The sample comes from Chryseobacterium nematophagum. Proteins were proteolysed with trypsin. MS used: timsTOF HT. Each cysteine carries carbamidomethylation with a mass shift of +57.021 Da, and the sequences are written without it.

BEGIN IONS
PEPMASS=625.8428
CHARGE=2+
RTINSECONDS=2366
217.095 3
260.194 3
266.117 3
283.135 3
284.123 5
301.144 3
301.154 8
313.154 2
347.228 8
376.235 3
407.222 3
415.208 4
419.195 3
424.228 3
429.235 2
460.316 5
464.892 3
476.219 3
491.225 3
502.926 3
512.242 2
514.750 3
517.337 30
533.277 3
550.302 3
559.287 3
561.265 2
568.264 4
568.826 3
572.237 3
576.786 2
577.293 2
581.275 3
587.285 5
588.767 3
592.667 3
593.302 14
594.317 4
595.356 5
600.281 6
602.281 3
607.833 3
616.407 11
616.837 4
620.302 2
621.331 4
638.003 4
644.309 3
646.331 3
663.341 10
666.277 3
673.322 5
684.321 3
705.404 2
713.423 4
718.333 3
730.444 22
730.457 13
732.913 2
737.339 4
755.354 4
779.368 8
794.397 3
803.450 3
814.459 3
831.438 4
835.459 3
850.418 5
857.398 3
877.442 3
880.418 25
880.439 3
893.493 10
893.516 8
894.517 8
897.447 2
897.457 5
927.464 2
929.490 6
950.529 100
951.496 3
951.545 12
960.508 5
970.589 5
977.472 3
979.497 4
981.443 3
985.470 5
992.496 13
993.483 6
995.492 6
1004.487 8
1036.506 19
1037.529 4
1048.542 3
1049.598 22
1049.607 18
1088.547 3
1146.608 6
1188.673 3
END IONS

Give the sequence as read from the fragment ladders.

The precursor's neutral mass is 1249.671 Da, given m/z 625.8428 and charge 2+.

y ions read from the C-terminal end; the starting point is water plus a proton (19.018):
y2 260.194: +241.176 = a gap (could be K + L/I, in either order)
y3 347.228: +87.034 = S
y4 460.316: +113.088 = L/I
y5 517.337: +57.021 = G
y6 616.407: +99.070 = V
y7 730.444: +114.037 = N
y8 893.516: +163.072 = Y
y9 950.529: +57.013 = G
y10 1049.598: +99.069 = V
From the final y ion to the whole peptide (MH+): 201.08 = a gap (could be N + S, in either order)

These singly charged ions give only part of the sequence: [201.08 Da]VGYNVGLS[241.176 Da]. L is written for L/I.

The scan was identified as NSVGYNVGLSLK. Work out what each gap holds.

201.08: NS, 201.075 by calculation
241.176: LK, 241.179 by calculation
Total: 1249.667 Da calculated, 1249.671 Da from the precursor.

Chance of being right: 0.99
Assigned peaks:
* 260.194 = y2
* 283.135 = b3-H2O
* 284.123 = b3-NH3
* 301.154 = b3
* 347.228 = y3
* 460.316 = y4
* 517.337 = y5
* 568.826 = y11²⁺
* 616.407 = y6
* 616.837 = p-H2O²⁺
* 713.423 = y7-NH3
* 730.444 = y7
* 893.516 = y8
* 894.517 = y8 iso1
* 950.529 = y9
* 1049.598 = y10